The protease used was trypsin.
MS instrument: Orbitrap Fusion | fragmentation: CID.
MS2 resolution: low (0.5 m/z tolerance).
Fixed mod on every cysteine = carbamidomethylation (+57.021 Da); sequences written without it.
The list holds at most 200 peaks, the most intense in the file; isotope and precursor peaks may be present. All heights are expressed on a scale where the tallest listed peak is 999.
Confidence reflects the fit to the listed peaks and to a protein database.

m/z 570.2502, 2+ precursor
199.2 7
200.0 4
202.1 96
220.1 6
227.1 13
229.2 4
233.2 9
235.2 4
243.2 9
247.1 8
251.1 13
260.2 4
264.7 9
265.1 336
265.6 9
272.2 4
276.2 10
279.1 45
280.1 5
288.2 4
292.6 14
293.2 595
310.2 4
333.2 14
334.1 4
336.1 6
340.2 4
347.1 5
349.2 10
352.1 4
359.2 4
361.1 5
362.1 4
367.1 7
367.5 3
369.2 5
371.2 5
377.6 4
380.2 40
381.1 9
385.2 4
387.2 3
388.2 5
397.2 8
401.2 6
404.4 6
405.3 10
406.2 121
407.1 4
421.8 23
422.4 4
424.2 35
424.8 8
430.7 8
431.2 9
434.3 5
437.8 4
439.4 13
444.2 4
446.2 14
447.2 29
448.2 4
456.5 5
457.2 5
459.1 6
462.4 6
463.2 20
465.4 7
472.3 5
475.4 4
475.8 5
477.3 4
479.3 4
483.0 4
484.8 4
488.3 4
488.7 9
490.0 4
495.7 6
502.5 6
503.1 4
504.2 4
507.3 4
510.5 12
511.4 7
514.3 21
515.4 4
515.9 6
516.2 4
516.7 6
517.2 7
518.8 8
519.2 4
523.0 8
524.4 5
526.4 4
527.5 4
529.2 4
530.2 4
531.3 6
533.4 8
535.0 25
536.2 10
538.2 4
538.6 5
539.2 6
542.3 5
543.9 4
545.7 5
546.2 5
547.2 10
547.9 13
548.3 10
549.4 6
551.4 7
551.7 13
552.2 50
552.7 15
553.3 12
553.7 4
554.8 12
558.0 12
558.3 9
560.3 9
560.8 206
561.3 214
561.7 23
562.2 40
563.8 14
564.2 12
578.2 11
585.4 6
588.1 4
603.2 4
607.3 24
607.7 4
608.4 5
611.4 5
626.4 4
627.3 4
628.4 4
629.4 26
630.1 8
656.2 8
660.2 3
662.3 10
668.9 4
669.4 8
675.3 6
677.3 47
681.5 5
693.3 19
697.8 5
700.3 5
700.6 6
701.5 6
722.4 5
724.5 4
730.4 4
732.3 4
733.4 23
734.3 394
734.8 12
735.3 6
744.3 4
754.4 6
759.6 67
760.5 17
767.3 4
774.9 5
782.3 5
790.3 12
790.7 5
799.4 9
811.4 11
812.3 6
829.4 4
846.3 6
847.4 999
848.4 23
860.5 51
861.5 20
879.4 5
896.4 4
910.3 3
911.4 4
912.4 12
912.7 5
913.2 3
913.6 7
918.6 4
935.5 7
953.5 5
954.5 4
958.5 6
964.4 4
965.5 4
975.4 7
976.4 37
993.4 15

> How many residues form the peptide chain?
Residues: 9.

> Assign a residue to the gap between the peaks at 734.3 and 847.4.
Observed difference: 113.1. Matching residue: leucine or isoleucine (L/I). Residue mass: 113.1.

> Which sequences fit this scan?
YELGDDNWK (99%)

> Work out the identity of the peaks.
y3 (447.2); y5 (677.3); y6 (734.3); y7 (847.4); y7²⁺ (424.2); b2 (293.2); b3 (406.2); b4 (463.2); a2 (265.1); p-H2O²⁺ (561.3); b3 13C (407.1); y3 13C (448.2); y7 13C (848.4)

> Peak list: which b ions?
b2, b3 and b4.